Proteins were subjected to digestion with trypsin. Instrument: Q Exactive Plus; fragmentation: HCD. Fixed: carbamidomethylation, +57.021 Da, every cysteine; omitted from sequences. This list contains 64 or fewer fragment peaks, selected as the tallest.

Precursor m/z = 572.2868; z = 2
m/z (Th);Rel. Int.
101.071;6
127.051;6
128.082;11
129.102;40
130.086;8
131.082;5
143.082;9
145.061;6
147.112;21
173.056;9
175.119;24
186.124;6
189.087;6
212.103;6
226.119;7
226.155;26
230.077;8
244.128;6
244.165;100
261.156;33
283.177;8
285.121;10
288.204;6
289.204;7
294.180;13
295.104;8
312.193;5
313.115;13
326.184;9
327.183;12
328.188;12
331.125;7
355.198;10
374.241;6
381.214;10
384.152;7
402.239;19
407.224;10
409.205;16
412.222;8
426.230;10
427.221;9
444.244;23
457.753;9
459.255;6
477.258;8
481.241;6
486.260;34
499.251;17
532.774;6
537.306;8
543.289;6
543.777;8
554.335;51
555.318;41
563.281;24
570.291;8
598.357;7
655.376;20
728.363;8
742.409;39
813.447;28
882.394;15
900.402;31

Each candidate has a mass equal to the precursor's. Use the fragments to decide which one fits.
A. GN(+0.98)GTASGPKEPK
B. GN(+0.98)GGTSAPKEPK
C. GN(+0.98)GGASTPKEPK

A: GN(+0.98)GTASGPKEPK.

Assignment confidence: 99%
Peak identities: y1-18 = 129.102; y1-17 = 130.086; a2 = 145.061; y1 = 147.112; b2 = 173.056; y2-18 = 226.155; b3 = 230.077; y2 = 244.165; GPK internal = 283.177; b4-18 = 313.115; y6(2+) = 328.188; b4 = 331.125; y3-18 = 355.198; b5-18 = 384.152; y8(2+) = 407.224; GPKE internal = 412.222; y9(2+) = 457.753; y10-18(2+) = 477.258; y10(2+) = 486.260; y11(2+) = 543.777; p-18(2+) = 563.281; y5 = 598.357; y6 = 655.376; y7 = 742.409; y8 = 813.447; b10-18 = 882.394; b10 = 900.402